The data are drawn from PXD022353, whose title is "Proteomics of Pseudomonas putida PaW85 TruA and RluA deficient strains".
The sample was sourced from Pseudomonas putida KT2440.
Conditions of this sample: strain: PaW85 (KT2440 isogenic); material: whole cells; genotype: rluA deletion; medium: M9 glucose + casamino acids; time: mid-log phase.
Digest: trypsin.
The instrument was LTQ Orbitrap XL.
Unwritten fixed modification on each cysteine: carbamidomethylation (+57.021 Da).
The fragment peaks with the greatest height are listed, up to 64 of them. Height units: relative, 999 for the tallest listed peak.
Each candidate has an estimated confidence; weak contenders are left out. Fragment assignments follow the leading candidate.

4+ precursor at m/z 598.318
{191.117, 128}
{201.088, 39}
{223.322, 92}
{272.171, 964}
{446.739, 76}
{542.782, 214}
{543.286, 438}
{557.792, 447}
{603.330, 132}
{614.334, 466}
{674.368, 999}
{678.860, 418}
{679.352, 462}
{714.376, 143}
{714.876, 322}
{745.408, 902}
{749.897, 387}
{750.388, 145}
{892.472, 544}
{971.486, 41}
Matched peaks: 201.09 [int(AE)] | 446.74 [y8++] | 557.79 [b9++] | 603.33 [y5] | 614.33 [b10++] | 674.37 [y6] | 678.86 [b11++] | 714.38 [b12++] | 745.41 [y7] | 749.90 [b13++] | 892.47 [y8]
Best candidate: AKRAECWIVLEAAFAAEEVVK
Confidence: 90%
Other contenders: none found
Molecular formula: C108H172N28O31S; Theoretical neutral mass: 2389.2464 Da; Explained intensity: 62%; Neutral mass: 2389.243 Da; Residues the ladder does not order: A1-V9, E17-K21